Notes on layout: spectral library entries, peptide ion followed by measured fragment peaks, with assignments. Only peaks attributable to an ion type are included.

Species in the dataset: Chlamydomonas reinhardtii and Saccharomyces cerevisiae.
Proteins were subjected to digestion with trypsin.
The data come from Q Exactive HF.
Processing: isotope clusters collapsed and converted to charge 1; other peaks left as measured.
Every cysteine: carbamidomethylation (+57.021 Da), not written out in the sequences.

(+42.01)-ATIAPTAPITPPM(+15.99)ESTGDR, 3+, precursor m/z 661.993
(169.0984, 3)(internal AP)  (171.1137, 5)(internal PT-CO)  (175.1192, 19)(y1)  (181.0971, 14)(internal PT-H2O)  (183.1499, 10)(internal PI-CO)
(187.1450, 7)(internal TI-CO)  (197.0936, 7)(b2-H2O)  (199.1089, 4)(internal PT)  (211.1450, 5)(internal PI)  (215.1033, 16)(b2)
(215.1400, 7)(internal TI)  (252.1345, 19)(internal APT-H2O)  (270.1447, 12)(internal APT)  (282.1815, 15)(internal IAP)  (294.1805, 5)(internal PIT-H2O)
(300.1915, 11)(a3)  (310.1761, 35)(b3-H2O)  (312.1907, 12)(internal PIT)  (328.1864, 44)(b3)  (341.1805, 6)(internal APTA)
(399.2249, 22)(b4)  (480.2796, 4)(internal PTAPI)  (535.2455, 5)(y5)  (844.3763, 14)(y8-CH4SO)  (908.3727, 28)(y8)
(941.4327, 68)(y9-CH4SO)  (1005.4281, 100)(y9)  (1042.4830, 9)(y10-CH4SO)  (1106.4803, 8)(y10)  (1252.6168, 23)(y12-CH4SO)
(1316.6139, 22)(y12)
Match confidence: secure